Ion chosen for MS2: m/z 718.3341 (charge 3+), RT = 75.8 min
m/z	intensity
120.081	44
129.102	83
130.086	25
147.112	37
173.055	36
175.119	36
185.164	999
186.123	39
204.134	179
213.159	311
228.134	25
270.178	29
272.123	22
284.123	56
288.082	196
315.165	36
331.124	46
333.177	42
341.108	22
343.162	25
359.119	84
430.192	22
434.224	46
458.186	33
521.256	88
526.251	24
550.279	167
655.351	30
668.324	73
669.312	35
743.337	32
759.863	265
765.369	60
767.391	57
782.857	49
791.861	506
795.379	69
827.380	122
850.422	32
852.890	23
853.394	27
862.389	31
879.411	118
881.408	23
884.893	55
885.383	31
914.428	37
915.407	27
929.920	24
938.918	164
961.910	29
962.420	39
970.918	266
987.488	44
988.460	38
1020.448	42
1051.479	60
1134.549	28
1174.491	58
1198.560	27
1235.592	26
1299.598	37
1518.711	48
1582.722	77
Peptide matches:
1) IVGDDAPGETFHM[+15.9949]VFSTEGK (confidence 99%)
Mods: oxidation on M13; Matched intensity: 83%; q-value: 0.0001; Observed mass: 2151.980 Da
Interpreted peaks: {"y1": 147.112, "y2": 204.134, "y3": 333.177, "y4": 434.224, "y5": 521.256, "y7": 767.391, "y8": 914.428, "y9": 1051.479, "y9^2": 526.251, "y10": 1198.560, "y11": 1299.598, "y14": 1582.722, "y14^2": 791.861, "y15^2": 827.380, "y16^2": 884.893, "y18^2": 970.918, "y19^2": 1020.448, "b2": 213.159, "b3": 270.178, "b7": 668.324, "b14^2": 743.337, "y1-H2O": 129.102, "y1-NH3": 130.086, "y2-H2O": 186.123, "y3-H2O": 315.165, "y9-CH4SO": 987.488, "y10-CH4SO": 1134.549, "y14-CH4SO": 1518.711, "y14-CH4SO^2": 759.863, "y14-H2O^2": 782.857, "y15-CH4SO^2": 795.379, "y16-CH4SO^2": 852.890, "y18-CH4SO^2": 938.918, "y18-H2O^2": 961.910, "a2": 185.164, "int GD": 173.055, "int VGD": 272.123, "int DAP": 284.123, "int GDD": 288.082, "int GDDA": 359.119, "imm F": 120.081, "y16-CH4SO^2+i": 853.394}

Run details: The sample was prepared from Marchantia polymorpha. Conditions of this sample: run type: fraction series; material: thallus with rhizoids; pooled conditions: Tak-1, Tak-2, Mpfer-1, Mpmri-1; extract: strong cation exchange fractionation; fraction: SCX fraction 6. The peptides come from proteins digested with trypsin. Fragmentation: HCD; instrument: Q Exactive Plus.